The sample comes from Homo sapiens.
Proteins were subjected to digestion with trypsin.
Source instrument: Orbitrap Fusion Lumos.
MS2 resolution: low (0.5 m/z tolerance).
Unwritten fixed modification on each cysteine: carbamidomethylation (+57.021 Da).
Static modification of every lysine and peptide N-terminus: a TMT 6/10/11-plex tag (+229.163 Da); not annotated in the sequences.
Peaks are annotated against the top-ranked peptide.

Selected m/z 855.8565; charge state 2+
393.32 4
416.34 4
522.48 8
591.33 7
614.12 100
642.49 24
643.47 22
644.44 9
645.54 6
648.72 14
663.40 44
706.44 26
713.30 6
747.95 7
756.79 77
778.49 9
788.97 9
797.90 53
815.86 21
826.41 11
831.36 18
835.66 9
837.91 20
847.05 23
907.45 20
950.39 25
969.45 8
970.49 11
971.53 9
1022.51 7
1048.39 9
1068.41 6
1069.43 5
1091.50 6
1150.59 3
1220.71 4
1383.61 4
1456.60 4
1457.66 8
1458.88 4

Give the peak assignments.
- 663.40: y7
- 778.49: y8
- 907.45: y9
- 1022.51: y10
- 393.32: b1
- 522.48: b2
- 1048.39: b6
- 1091.50: y11-H3PO4
- 591.33: b3-H3PO4
- 706.44: b4-H3PO4
- 950.39: b6-H3PO4
- 1150.59: b8-H3PO4
- 847.05: parent-H2O^2

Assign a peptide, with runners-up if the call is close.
{"YES(+79.97)DEDSLGSSGR": 0.99}

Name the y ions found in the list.
y7, y8, y9 and y10.

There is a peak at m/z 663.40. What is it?
The peak at m/z 663.40 comes from y7, that is, the last 7 residues (SLGSSGR), charge 1+.

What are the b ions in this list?
b1, b2 and b6.

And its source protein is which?
Eukaryotic elongation factor 2 kinase (EEF2K, O00418), residues 468 to 480.